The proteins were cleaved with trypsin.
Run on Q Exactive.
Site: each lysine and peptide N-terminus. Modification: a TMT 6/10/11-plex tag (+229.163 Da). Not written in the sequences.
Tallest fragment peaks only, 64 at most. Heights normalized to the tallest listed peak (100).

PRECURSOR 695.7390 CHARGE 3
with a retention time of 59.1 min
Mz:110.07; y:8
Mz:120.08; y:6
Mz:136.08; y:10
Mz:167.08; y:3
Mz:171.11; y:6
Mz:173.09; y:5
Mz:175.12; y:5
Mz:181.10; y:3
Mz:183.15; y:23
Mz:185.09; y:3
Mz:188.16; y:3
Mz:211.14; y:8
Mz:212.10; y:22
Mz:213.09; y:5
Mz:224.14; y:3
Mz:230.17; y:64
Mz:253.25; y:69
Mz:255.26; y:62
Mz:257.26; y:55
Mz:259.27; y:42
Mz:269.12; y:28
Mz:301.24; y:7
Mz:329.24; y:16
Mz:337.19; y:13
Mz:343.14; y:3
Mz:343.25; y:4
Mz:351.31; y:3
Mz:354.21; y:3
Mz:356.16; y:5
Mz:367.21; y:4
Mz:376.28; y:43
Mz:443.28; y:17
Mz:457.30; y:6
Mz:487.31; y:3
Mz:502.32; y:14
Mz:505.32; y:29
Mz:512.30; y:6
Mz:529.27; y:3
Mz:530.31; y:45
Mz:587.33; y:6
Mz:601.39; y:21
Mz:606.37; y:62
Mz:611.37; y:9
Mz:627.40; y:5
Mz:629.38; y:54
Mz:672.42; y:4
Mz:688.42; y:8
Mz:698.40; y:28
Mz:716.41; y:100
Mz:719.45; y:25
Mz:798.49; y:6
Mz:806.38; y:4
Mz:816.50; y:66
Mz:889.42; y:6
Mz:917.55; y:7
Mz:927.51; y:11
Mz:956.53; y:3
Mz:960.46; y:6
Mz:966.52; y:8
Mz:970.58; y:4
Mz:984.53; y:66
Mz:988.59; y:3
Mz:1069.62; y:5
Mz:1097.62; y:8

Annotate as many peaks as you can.
y1 +K = 376.28, y2 +E = 505.32, y3 +T = 606.37, y4 +L = 719.45, y5 +P = 816.50, y6 +T = 917.55, y7 +A = 988.59, b1 +V = 329.24, b2 +N = 443.28, b3 +S = 530.31, b4 +V = 629.38, b5 +S = 716.41, b7 +PN = 927.51, b8 +G = 984.53, b9 +L = 1097.62, y2-H2O = 487.31, y5-H2O = 798.49, y7-H2O = 970.58, b3-H2O = 512.30, b4-H2O = 611.37, b5-H2O = 698.40, b8-H2O = 966.52, a1 = 301.24, a3 = 502.32, a4 = 601.39, a5 = 688.42, a8 = 956.53, a9 = 1069.62, SP-H2O internal = 167.08, GL internal = 171.11, AT internal = 173.09, PL-CO internal = 183.15, SP internal = 185.09, PL internal = 211.14, PN internal = 212.10, PNG internal = 269.12, SPNG internal = 356.16, cleaved tag = 230.17

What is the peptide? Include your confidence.
VNSVSPNGLATPLTEK (0.99)

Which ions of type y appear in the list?
y1, y2, y3, y4, y5, y6 and y7.

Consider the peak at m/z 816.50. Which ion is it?
The ion y5 gives the peak at m/z 816.50; it corresponds to the last 5 residues (PLTEK), charge 1+.

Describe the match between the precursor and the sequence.
With a calculated m/z of 695.7367, the error comes to +3.3 ppm.

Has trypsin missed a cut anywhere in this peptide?
It has none.